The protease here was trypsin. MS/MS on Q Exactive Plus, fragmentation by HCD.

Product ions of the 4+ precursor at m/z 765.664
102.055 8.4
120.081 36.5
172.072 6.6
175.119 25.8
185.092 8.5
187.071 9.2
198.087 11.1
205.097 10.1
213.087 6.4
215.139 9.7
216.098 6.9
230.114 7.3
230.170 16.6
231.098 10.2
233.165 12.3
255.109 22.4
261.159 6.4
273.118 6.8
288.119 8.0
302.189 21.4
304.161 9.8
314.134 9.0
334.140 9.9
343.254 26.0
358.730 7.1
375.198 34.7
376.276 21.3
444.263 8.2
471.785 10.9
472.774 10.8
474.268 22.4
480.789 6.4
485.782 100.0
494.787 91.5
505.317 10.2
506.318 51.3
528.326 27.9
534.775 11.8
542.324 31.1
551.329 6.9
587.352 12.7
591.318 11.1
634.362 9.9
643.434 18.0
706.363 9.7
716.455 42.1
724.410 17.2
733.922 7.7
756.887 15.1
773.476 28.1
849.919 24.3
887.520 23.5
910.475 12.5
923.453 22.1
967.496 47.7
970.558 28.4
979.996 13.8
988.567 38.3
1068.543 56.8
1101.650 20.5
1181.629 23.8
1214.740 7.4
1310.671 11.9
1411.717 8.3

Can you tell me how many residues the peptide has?
Peptide length = 26 residues.

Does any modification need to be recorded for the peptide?
Yes, it is modified: a TMT 6/10/11-plex tag on the N-terminus.

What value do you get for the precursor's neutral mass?
3058.627 Da, which is the difference m/z − 1.00728 multiplied by 4.

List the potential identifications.
(tmt)-LYPLGNTLLFGETTELTGGEHLVAER 0.99

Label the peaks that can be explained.
102.06 [imm(E)] | 120.08 [imm(F)] | 172.07 [GN internal] | 175.12 [y1] | 187.07 [GE internal] | 198.09 [NT-H2O internal] | 205.10 [FG internal] | 213.09 [ET-H2O internal] | 215.14 [TL internal] | 216.10 [NT internal] | 230.17 [whole tag] | 231.10 [ET internal] | 233.17 [LF-CO internal] | 255.11 [GNT-H2O internal] | 261.16 [LF internal] | 273.12 [GNT internal] | 288.12 [GET internal] | 304.16 [y2] | 334.14 [FGE internal] | 343.25 [b1] | 375.20 [y3] | 474.27 [y4] | 506.32 [b2] | 534.78 [y10++] | 587.35 [y5] | 591.32 [y11++] | 706.36 [y13++] | 716.46 [b4] | 724.41 [y6] | 756.89 [y14++] | 773.48 [b5] | 849.92 [y16++] | 887.52 [b6] | 910.48 [y8] | 923.45 [y17++] | 967.50 [y9] | 970.56 [b7-H2O] | 980.00 [y18++] | 988.57 [b7] | 1068.54 [y10] | 1101.65 [b8] | 1181.63 [y11] | 1214.74 [b9] | 1310.67 [y12] | 1411.72 [y13]

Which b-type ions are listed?
b1, b2, b4, b5, b6, b7, b8 and b9.